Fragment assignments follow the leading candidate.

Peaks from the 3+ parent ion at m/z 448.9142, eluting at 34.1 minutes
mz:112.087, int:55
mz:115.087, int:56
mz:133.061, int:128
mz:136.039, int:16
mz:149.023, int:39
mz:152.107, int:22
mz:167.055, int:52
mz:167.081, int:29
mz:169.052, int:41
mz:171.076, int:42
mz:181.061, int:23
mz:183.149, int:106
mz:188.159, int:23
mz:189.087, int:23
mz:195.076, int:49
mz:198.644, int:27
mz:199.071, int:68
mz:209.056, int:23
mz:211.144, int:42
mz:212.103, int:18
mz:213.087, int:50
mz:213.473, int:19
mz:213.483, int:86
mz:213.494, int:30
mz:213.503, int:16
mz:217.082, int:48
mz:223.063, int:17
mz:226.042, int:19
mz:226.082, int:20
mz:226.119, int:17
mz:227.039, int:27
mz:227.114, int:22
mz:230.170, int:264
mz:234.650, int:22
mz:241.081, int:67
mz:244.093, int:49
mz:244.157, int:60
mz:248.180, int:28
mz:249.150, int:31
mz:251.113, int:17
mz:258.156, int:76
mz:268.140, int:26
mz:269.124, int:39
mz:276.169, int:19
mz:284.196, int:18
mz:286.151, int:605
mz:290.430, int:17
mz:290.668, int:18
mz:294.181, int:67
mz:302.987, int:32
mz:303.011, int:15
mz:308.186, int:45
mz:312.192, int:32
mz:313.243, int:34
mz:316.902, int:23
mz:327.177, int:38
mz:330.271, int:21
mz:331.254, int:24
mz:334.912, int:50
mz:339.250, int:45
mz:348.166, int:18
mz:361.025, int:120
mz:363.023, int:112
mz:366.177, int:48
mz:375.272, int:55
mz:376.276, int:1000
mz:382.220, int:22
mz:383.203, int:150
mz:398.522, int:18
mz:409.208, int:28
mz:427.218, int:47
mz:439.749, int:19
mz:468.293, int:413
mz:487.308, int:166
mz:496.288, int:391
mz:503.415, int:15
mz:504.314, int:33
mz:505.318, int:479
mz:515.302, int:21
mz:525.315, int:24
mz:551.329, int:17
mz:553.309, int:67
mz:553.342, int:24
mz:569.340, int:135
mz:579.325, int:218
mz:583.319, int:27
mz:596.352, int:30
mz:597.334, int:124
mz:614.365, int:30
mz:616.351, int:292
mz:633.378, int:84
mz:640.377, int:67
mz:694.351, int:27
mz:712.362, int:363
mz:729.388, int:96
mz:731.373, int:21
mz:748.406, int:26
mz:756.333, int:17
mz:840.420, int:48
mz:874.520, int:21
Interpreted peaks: y1 +K[TMT6plex] (376.276), y2 +E (505.318), y3 +Q (633.378), y4 +D (748.406), b2 +[Acetyl]-SR (286.151), b3 +P (383.203), b4 +L (496.288), b5 +T (597.334), b6 +D (712.362), b7 +Q (840.420), y2-H2O (487.308), y2-H2O++ (244.157), y3-NH3 (616.351), y3-H2O++ (308.186), y4-NH3 (731.373), b2-H2O (268.140), b2-NH3 (269.124), b3-NH3 (366.177), b5-H2O (579.325), b6-H2O (694.351), a2 (258.156), a4 (468.293), a5 (569.340), internal PL-CO (183.149), internal TD-CO (189.087), internal TD-H2O (199.071), internal PL (211.144), internal TD (217.082), internal DQ (244.093), internal PLT-H2O (294.181), internal PLT (312.192), internal PLTD (427.218), imm. R-NH3 (112.087), tag ion (230.170)
Plausible peptides:
  [Acetyl]-SRPLTDQEK[TMT6plex] (confidence 99%)
Modified residues: acetylation on the N-terminus and a TMT 6/10/11-plex tag on K9
Calculated monoisotopic mass: 1343.7248 Da
Precursor error: -3.0 ppm
Matched intensity: 71%
Bond coverage: 7 of 8
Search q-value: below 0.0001
Protein match: Alpha-1,4 glucan phosphorylase (PYGM, B9A9U9)
Organism: Equus caballus
Measured neutral mass: 1343.721 Da

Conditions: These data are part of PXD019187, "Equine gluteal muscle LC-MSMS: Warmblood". The sample under study is from Equus caballus. Sample details: strain: Warmblood; material: gluteus medius muscle; mixed groups: myofibrillar myopathy and control horses in one TMT10 set; extract: RIPA buffer protein extract, tryptic peptides. Proteolytic enzyme: trypsin. Instrument for these spectra: Q Exactive HF.